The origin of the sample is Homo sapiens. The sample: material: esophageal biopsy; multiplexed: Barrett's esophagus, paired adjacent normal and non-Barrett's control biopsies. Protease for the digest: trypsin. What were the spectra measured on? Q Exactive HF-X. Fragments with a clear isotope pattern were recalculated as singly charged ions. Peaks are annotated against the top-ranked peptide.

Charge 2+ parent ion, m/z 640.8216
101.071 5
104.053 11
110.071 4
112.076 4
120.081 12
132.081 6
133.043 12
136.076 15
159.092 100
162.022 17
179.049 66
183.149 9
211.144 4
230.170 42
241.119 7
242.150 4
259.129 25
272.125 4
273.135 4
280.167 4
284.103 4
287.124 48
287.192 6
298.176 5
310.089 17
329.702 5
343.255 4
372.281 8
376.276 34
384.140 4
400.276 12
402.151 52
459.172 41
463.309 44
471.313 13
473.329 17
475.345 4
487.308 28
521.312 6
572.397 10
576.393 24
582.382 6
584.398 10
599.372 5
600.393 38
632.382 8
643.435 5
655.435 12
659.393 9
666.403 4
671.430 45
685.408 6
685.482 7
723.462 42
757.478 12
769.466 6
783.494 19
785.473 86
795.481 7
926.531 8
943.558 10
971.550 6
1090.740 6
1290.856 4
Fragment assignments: [(179.049, "y1 +C[Carbamidomethyl]"), (310.089, "y2 +M"), (287.192, "b1 +[TMT6plex]-G"), (400.276, "b2 +I"), (487.308, "b3 +S"), (600.393, "b4 +L"), (671.430, "b5 +A"), (785.473, "b6 +N"), (971.550, "b7 +W"), (582.382, "b4-H2O"), (372.281, "a2"), (572.397, "a4"), (643.435, "a5"), (757.478, "a6"), (943.558, "a7"), (104.053, "immonium M"), (133.043, "immonium C(cam)"), (159.092, "immonium W"), (230.170, "cleaved tag")]
Potential peptides: {"[TMT6plex]-GISLANWMC[Carbamidomethyl]": "99%"}
Formula: C53[13C]4H90N13[15N]O15S2; Precursor error: +2.4 ppm; Matched intensity: 47%; Cleavages seen: 8 of 8; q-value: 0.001; Protein match: Lysozyme C (LYZ, P61626); Residues: 40-48; Taxon: Homo sapiens; Cleavage: one end was not made by the enzyme; Residues the ladder does not order: none